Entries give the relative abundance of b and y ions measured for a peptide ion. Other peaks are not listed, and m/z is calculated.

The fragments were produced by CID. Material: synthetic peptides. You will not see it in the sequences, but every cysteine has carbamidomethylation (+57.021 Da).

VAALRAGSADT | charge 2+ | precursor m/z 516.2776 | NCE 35
171.1128 13 b2
235.0925 9 y2
242.1499 11 b3
256.1712 1 b5²⁺
306.1296 1 y3
355.2340 7 b4
363.7165 1 b8²⁺
393.1616 7 y4
399.2350 2 b9²⁺
431.2249 21 y9²⁺
450.1831 4 y5
456.7485 100 b10²⁺
466.7434 5 y10²⁺
511.3351 8 b5
582.3722 9 b6
639.3937 20 b7
677.3213 23 y7
726.4257 11 b8
790.4053 17 y8
797.4628 27 b9
861.4424 45 y9
912.4897 14 b10
932.4796 6 y10

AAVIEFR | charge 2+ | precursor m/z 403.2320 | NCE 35
143.0815 16 b2
175.1190 6 y1
242.1499 37 b3
322.1874 13 y2
332.1949 97 y5²⁺
355.2340 21 b4
367.7134 6 y6²⁺
451.2299 52 y3
484.2766 8 b5
564.3140 100 y4
631.3450 2 b6
663.3824 64 y5
734.4196 2 y6

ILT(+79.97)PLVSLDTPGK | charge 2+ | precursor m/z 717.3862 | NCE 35
204.1343 2 y2
227.1754 4 b2
301.1870 38 y3
402.2347 20 y4
408.1894 35 b3
465.2687 2 y9²⁺
505.2422 1 b4
513.7951 10 y10²⁺
517.2617 12 y5
604.3021 22 y11²⁺
618.3262 7 b5
630.3457 10 y6
660.8442 14 y12²⁺
804.4267 2 b7
816.4462 28 y8
929.5302 6 y9
1026.5830 100 y10
1032.5377 12 b9
1133.5853 10 b10
1207.5970 15 y11
1287.6595 3 b12

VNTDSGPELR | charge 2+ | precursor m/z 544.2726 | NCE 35
175.1190 5 y1
214.1186 31 b2
288.2030 17 y2
315.1663 11 b3
387.1931 3 y7²⁺
417.2456 1 y3
430.1932 17 b4
437.7169 4 y8²⁺
494.7383 16 y9²⁺
514.2984 20 y4
517.2253 10 b5
571.3198 37 y5
574.2467 6 b6
658.3519 52 y6
773.3788 33 y7
800.3421 7 b8
874.4265 100 y8
913.4261 7 b9
988.4694 6 y9

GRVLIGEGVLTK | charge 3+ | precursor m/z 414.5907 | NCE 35
147.1128 10 y1
157.1028 2 b3²⁺
214.1299 2 b2
230.6601 3 y4²⁺
248.1605 19 y2
259.1708 4 y5²⁺
270.1868 55 b5²⁺
298.6976 21 b6²⁺
313.1983 3 b3
323.6921 10 y6²⁺
352.2029 92 y7²⁺
361.2445 41 y3
363.2189 96 b7²⁺
391.7296 20 b8²⁺
408.7449 13 y8²⁺
426.2823 41 b4
441.2638 47 b9²⁺
460.3130 13 y4
497.8058 22 b10²⁺
514.8212 2 y10²⁺
517.3344 100 y5
539.3664 89 b5
548.3297 19 b11²⁺
592.8717 2 y11²⁺
596.3879 15 b6
646.3770 19 y6
703.3985 73 y7
725.4304 5 b7
782.4519 4 b8
816.4825 2 y8
881.5203 1 b9

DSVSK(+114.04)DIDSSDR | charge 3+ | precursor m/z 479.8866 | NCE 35
175.1190 11 y1
203.0663 11 b2
232.6086 3 y4²⁺
290.1459 11 y2
302.1347 9 b3
316.1559 3 b5²⁺
346.6641 8 y6²⁺
373.6694 7 b6²⁺
377.1779 11 y3
389.1667 9 b4
404.1776 8 y7²⁺
430.2114 34 b7²⁺
464.2100 42 y4
487.7249 7 b8²⁺
525.2465 24 y8²⁺
531.2409 12 b9²⁺
568.7626 100 y9²⁺
574.7570 6 b10²⁺
579.2369 64 y5
618.2968 87 y10²⁺
631.3046 6 b5
632.2704 7 b11²⁺
661.8127 13 y11²⁺
692.3210 3 y6
746.3315 13 b6
807.3479 2 y7
859.4156 5 b7
974.4425 2 b8

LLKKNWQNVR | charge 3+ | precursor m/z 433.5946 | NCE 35
175.1190 5 y1
227.1754 6 b2
242.1863 1 b4²⁺
258.6481 2 y4²⁺
274.1874 2 y2
351.6877 2 y5²⁺
355.2704 2 b3
388.2303 10 y3
392.2474 2 b6²⁺
408.7092 7 y6²⁺
456.2767 2 b7²⁺
472.7567 15 y7²⁺
483.3653 3 b4
513.2982 1 b8²⁺
516.2889 6 y4
536.8041 100 y8²⁺
562.8324 2 b9²⁺
593.3462 31 y9²⁺
597.4083 1 b5
702.3682 2 y5
816.4111 5 y6
944.5061 2 y7

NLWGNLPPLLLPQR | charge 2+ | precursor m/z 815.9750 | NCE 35
400.2303 32 y3
414.2136 6 b3
467.2976 1 y8²⁺
471.2350 3 b4
513.3143 29 y4
585.2780 2 b5
626.3984 8 y5
698.3621 40 b6
702.4115 18 y12²⁺
795.4148 1 b7
836.5353 3 y7
933.5880 100 y8
1005.5516 4 b9
1046.6721 6 y9
1118.6357 14 b10
1160.7150 3 y10
1217.7365 12 y11
1231.7197 23 b11
1403.8158 1 y12

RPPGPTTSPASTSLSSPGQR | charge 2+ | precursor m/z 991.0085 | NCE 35
408.2354 2 b4
457.2518 18 y4
525.2723 2 b11²⁺
544.2838 7 y5
575.7962 1 b12²⁺
606.3358 3 b6
619.3122 2 b13²⁺
631.3158 5 y6
637.8204 3 y13²⁺
675.8542 3 b14²⁺
707.3835 4 b7
738.8681 1 y15²⁺
744.3999 5 y7
794.4155 9 b8
815.9052 3 y17²⁺
831.4319 8 y8
839.9234 12 b18²⁺
864.4316 8 y18²⁺
891.4683 7 b9
903.9527 8 b19²⁺
912.9579 100 y19²⁺
932.4796 8 y9
962.5054 9 b10
1019.5116 7 y10
1049.5375 8 b11
1090.5487 2 y11
1150.5851 2 b12
1187.6014 33 y12
1237.6172 6 b13
1274.6335 16 y13
1350.7012 22 b14
1375.6812 5 y14
1437.7333 16 b15
1476.7289 1 y15
1524.7653 53 b16
1573.7816 7 y16
1630.8031 13 y17
1678.8395 3 b18
1727.8558 24 y18
1806.8981 19 b19
1824.9087 22 y19

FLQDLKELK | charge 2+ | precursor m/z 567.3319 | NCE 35
260.1969 58 y2
261.1598 35 b2
315.7129 3 y5²⁺
389.2183 19 b3
437.2556 44 y7²⁺
493.7977 48 y8²⁺
504.2453 14 b4
517.3344 30 y4
617.3293 14 b5
630.4185 26 y5
745.4243 68 b6
873.5040 85 y7
874.4669 100 b7
986.5881 2 y8
987.5510 30 b8

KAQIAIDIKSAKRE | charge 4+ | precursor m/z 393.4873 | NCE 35
200.1394 1 b2
256.6632 10 b5²⁺
277.8398 23 y7³⁺
313.2052 2 b6²⁺
316.1821 7 y8³⁺
328.1979 7 b3
353.8767 27 y9³⁺
356.8853 1 b10³⁺
359.7140 5 y6²⁺
377.5558 6 y10³⁺
415.2505 1 y11³⁺
416.2560 24 y7²⁺
423.2626 1 b12³⁺
441.2820 34 b4
457.9367 1 y12³⁺
473.7694 100 y8²⁺
481.6157 12 y13³⁺
503.2936 3 y4
512.3191 26 b5
530.3115 94 y9²⁺
565.8300 16 y10²⁺
590.3256 4 y5
622.3721 4 y11²⁺
740.4301 3 b7

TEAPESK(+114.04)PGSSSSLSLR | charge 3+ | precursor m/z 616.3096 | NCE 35
231.0975 14 b2
302.1347 10 b3
375.2350 2 y3
477.7300 2 b8²⁺
488.3191 3 y4
495.7644 23 y10²⁺
506.2407 3 b9²⁺
528.2300 2 b5
549.7567 3 b10²⁺
575.3511 5 y5
593.2728 3 b11²⁺
636.7888 1 b12²⁺
660.3493 3 y12²⁺
662.3832 6 y6
724.8706 3 y13²⁺
749.4152 4 y7
773.3970 100 y14²⁺
808.9155 49 y15²⁺
836.4472 2 y8
857.4000 6 b7
873.4368 2 y16²⁺
990.5214 4 y10

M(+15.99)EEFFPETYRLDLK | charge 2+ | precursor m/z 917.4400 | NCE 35
260.1969 5 y2
277.0853 5 b2
375.2238 2 y3
406.1279 20 b3
488.3079 3 y4
553.1963 15 b4
567.8113 3 y9²⁺
641.3455 3 y10²⁺
644.4090 7 y5
673.7897 3 b10²⁺
700.2647 12 b5
714.8797 7 y11²⁺
730.3317 1 b11²⁺
779.4010 20 y12²⁺
787.8452 5 b12²⁺
797.3174 2 b6
807.4723 6 y6
844.3873 4 b13²⁺
908.5200 44 y7
1037.5626 3 y8
1134.6154 100 y9
1190.4711 1 b9
1281.6837 19 y10
1346.5721 3 b10
1428.7522 11 y11
1459.6562 1 b11
1557.7948 3 y12
1574.6832 50 b12
1687.7672 5 b13